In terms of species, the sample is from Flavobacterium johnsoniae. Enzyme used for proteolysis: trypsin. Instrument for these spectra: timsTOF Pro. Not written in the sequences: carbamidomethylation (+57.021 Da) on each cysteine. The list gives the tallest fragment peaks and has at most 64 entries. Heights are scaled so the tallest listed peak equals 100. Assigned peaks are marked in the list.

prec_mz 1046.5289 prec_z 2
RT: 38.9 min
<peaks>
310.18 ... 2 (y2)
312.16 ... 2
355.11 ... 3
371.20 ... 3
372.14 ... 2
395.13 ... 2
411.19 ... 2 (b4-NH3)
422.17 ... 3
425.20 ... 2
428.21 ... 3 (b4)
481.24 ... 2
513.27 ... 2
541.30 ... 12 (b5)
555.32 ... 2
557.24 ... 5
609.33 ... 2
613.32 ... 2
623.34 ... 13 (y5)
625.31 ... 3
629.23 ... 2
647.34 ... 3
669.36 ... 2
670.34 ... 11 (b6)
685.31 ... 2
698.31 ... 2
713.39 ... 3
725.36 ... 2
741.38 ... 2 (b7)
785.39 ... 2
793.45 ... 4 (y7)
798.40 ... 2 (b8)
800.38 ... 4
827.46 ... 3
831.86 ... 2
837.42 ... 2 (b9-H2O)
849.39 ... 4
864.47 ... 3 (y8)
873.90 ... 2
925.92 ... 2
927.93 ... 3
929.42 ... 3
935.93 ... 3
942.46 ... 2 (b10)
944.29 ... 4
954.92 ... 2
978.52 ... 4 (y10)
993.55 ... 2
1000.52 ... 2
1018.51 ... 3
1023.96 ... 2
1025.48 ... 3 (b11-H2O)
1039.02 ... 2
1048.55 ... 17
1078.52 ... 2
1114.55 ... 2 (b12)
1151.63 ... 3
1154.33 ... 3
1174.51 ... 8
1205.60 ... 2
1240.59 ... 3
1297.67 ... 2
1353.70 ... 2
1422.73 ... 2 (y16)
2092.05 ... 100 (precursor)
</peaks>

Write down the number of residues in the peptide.
Peptide length = 22 residues.

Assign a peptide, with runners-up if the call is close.
ALDQLEAGGSTAGGAGIELAYK, 99%

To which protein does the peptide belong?
Ca-activated chloride channel family protein (SAMN05444388_102617, A0A1M5JNH1), residues 411 to 432.